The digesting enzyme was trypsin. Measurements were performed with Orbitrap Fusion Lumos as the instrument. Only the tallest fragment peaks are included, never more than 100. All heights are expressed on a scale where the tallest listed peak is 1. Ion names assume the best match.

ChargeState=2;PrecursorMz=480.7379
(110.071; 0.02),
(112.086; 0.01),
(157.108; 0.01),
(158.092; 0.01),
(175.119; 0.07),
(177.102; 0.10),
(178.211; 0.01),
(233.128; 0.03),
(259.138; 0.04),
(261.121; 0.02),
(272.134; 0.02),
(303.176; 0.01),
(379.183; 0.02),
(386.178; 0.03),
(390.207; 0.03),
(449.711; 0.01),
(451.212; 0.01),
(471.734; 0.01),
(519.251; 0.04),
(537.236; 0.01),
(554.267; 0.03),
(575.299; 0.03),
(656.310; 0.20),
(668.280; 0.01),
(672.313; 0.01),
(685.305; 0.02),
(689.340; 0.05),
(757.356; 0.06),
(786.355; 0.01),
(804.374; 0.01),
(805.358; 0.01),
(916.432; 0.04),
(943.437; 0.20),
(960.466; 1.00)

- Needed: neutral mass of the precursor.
  Multiplying (m/z − 1.00728) by 2 gives a neutral mass of 959.461 Da.

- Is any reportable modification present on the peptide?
  No, none.

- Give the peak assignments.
  175.119 [y1 +R]; 575.299 [y5]; 689.340 [y6 +N]; 804.374 [y7 +D]; 272.134 [b2 +RD]; 386.178 [b3 +N]; 554.267 [b5 +PA]; 685.305 [b6 +M]; 786.355 [b7 +T]; 157.108 [y1-H2O]; 158.092 [y1-NH3]; 259.138 [y2-NH3]; 672.313 [y6-NH3]; 537.236 [b5-NH3]; 668.280 [b6-NH3]; 471.734 [p-H2O++]; 960.466 [p]; 112.086 [immonium R-NH3]

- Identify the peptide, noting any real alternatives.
  RDNPAMTR
Conf.: 0.99

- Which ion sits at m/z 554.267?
  m/z 554.267 is identified as b5, representing the first 5 residues (RDNPA), charge 1+.

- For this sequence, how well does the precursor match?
  The error is +0.6 ppm relative to the theoretical m/z of 480.7376.

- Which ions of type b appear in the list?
  b2, b3, b5, b6 and b7.

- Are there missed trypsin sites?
  The peptide has 1, after R1.